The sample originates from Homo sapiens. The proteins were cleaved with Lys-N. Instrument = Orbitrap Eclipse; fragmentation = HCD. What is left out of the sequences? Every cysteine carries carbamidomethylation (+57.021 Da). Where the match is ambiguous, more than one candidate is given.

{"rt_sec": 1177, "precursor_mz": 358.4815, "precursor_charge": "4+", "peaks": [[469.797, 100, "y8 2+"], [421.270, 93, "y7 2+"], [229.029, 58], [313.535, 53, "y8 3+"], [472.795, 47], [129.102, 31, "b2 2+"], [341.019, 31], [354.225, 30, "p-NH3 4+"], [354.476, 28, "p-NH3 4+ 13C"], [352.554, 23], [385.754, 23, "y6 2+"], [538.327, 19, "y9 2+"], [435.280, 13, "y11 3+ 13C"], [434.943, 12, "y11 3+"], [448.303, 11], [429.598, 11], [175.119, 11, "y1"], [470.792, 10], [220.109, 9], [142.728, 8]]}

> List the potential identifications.
KKVHPAVVIRQR
Reliability: almost certain

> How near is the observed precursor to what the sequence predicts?
Since the calculated m/z is 358.4821, the error works out to -1.7 ppm.

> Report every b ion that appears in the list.
b2.